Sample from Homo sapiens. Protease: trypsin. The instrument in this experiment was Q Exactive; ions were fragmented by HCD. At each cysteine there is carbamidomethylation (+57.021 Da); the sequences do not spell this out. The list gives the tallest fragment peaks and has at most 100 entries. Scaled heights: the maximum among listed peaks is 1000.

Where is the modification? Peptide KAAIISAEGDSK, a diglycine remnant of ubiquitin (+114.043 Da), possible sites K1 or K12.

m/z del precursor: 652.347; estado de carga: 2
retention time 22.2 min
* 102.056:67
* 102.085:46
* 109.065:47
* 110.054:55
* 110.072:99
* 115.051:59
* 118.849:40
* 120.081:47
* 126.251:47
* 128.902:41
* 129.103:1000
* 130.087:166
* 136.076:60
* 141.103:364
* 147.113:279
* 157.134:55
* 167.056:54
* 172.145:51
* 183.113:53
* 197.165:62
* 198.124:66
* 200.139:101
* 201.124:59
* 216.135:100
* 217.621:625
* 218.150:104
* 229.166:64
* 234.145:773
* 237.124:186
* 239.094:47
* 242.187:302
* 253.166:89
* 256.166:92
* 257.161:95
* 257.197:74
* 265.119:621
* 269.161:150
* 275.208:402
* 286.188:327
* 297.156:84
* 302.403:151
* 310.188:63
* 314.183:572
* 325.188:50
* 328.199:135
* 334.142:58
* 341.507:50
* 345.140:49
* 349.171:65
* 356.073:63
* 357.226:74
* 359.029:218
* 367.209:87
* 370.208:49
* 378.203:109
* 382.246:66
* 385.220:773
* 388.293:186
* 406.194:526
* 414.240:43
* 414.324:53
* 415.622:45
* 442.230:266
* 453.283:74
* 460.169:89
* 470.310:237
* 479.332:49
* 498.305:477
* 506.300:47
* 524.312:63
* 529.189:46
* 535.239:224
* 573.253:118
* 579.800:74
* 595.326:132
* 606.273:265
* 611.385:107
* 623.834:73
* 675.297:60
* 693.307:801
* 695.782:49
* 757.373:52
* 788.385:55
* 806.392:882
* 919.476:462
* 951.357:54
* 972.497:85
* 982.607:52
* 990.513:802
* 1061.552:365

The modification is placed on K1, which gives K[+114.0429]AAIISAEGDSK. A modification at K1 accounts for y7 at 693.307, y8 at 806.392 and y10 at 990.513, whereas one at K12 does not.

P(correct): 0.99
Explained peaks:
129.103: y1-H2O
806.392: y8
990.513: y10
693.307: y7
234.145: y2
385.220: b3
314.183: b2
406.194: y4
498.305: b4
919.476: y9
1061.552: y11
286.188: a2
147.113: y1
606.273: y6
470.310: a4
535.239: y5
130.087: y1-NH3
611.385: b5
216.135: y2-H2O
256.166: internal AAI
367.209: b3-H2O
972.497: y10-H2O
297.156: b2-NH3
357.226: a3
102.056: immonium E
349.171: y3
675.297: y7-H2O
201.124: internal IS
788.385: y8-H2O
183.113: internal IS-H2O
345.140: internal SAEG